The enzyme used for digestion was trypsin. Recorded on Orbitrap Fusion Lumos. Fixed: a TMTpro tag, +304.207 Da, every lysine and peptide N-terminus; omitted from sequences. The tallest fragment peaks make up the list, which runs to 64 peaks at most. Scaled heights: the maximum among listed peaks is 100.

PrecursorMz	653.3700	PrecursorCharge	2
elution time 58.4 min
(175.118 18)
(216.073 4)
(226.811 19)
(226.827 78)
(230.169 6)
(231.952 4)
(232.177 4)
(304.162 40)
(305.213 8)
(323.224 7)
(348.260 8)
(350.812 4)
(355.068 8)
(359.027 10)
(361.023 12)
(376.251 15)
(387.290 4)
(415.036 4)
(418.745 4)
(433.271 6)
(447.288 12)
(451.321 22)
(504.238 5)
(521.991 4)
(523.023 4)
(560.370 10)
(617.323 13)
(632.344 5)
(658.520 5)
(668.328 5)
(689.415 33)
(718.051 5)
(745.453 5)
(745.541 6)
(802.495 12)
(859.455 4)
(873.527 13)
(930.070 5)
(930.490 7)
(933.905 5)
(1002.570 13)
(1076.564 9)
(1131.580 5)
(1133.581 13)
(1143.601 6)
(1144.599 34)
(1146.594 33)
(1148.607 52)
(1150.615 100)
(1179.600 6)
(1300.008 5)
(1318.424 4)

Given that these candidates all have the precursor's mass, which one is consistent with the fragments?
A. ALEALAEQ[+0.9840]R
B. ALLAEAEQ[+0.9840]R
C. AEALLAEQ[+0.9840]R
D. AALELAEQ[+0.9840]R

Which one? D, AALELAEQ[+0.9840]R. How many b and y ions match? 10 for A, 8 for B, 10 for C and 13 for D.

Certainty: high, 99%
Peaks accounted for: 175.12 [y(1)] | 304.16 [y(2)] | 504.24 [y(4)] | 617.32 [y(5)] | 859.46 [y(7)] | 930.49 [y(8)] | 376.25 [b(1)] | 447.29 [b(2)] | 560.37 [b(3)] | 689.42 [b(4)] | 802.50 [b(5)] | 873.53 [b(6)] | 1002.57 [b(7)] | 348.26 [a(1)] | 305.21 [cleaved tag]